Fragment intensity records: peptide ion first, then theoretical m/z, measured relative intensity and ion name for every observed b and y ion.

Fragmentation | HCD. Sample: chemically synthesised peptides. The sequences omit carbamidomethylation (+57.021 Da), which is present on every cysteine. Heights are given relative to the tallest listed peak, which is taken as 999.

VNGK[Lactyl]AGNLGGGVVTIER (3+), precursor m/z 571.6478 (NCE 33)
175.119	178	y1
214.119	90	b2
271.140	67	b3
300.161	12	b6^2
304.162	58	y2
309.184	26	y5^2
357.182	43	b7^2
413.725	58	b8^2
417.246	143	y3
442.235	44	b9^2
470.746	26	b10^2
471.256	69	b4
518.293	602	y4
542.293	64	b5
599.315	30	b6
617.362	999	y5
713.358	180	b7
716.430	90	y6
773.452	138	y7
826.442	48	b8
830.473	327	y8
883.463	14	b9
887.495	546	y9
997.506	66	b11
1000.579	27	y10
1096.575	24	b12
1171.643	14	y12

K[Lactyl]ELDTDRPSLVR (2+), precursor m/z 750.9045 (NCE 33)
175.119	999	y1
330.166	356	b2
364.232	907	y6^2
443.250	97	b3
472.270	875	y8^2
529.783	73	y9^2
558.277	132	b4
571.356	346	y5
586.325	332	y10^2
727.457	161	y6
774.352	73	b6
930.453	206	b7
1227.622	133	b10
1326.690	228	b11

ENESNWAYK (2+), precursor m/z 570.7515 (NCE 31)
147.113	999	y1
244.093	358	b2
310.176	986	y2
373.135	63	b3
381.213	679	y3
449.209	34	y7^2
506.230	3	y8^2
567.293	455	y4
681.336	350	y5
760.290	22	b6
768.367	819	y6
831.327	13	b7
897.410	437	y7
1011.453	74	y8

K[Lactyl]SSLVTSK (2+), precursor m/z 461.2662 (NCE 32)
147.113	685	y1
217.634	8	y4^2
234.145	541	y2
288.155	518	b2
335.193	875	y3
344.697	42	b6^2
361.208	71	y7^2
375.187	146	b3
434.261	240	y4
488.271	153	b4
547.345	111	y5
587.340	83	b5
634.377	999	y6
688.388	22	b6
721.409	989	y7
775.420	6	b7

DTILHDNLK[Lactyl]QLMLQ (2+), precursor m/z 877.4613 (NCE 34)
147.076	999	y1
217.082	70	b2
260.160	772	y2
330.166	135	b3
391.201	93	y3
443.250	43	b4
561.793	361	b9^2
580.309	164	b5
625.822	246	b10^2
682.364	165	b11^2
695.336	195	b6
809.379	332	b7
922.463	855	b8
1122.579	787	b9
1250.638	968	b10
1363.722	541	b11
1494.762	186	b12

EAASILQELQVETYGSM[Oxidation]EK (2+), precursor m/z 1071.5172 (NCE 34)
147.113	383	y1
201.087	628	b2
272.124	613	b3
276.155	124	y2
359.156	548	b4
423.191	333	y3
472.240	340	b5
510.223	374	y4
567.244	999	y5
730.308	857	y6
831.355	696	y7
960.398	745	y8
1059.466	441	y9
1187.525	232	y10
1300.609	225	y11
1429.651	356	y12

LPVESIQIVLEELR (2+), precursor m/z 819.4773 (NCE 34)
175.119	183	y1
211.144	444	b2
288.203	255	y2
310.213	134	b3
417.246	101	y3
439.255	185	b4
526.287	125	b5
546.288	130	y4
639.371	27	b6
659.372	267	y5
758.441	487	y6
762.935	81	y13^2
767.430	130	b7
871.525	500	y7
880.514	34	b8
979.582	26	b9
999.583	916	y8
1112.667	365	y9
1199.699	870	y10
1328.742	999	y11
1427.810	544	y12
1524.863	83	y13

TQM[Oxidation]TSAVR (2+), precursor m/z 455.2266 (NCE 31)
175.119	189	y1
216.632	4	y4^2
230.114	779	b2
267.156	7	y5^2
274.187	81	y2
340.673	22	y6^2
345.224	114	y3
377.149	67	b3
404.703	75	y7^2
432.257	323	y4
478.197	11	b4
533.304	581	y5
680.340	999	y6
808.398	45	y7

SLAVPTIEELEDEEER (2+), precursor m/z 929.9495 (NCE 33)
175.119	197	y1
201.123	617	b2
272.160	968	b3
304.162	55	y2
371.229	45	b4
433.204	40	y3
562.247	105	y4
677.274	63	y5
744.839	72	y12^2
806.316	100	y6
919.400	143	y7
1048.443	139	y8
1177.485	201	y9
1290.570	125	y10
1391.617	107	y11
1488.670	999	y12

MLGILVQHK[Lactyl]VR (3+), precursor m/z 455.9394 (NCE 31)
175.119	335	y1
245.132	42	b2
274.187	25	y2
302.153	25	b3
306.185	21	y4^2
370.214	27	y5^2
415.237	3	b4
419.748	54	y6^2
474.303	21	y3
476.290	97	y7^2
528.321	999	b5
532.832	16	y8^2
546.815	2	b9^2
561.343	166	y9^2
596.350	19	b10^2
611.362	108	y4
617.885	81	y10^2
739.421	123	y5
838.489	76	y6
951.573	42	y7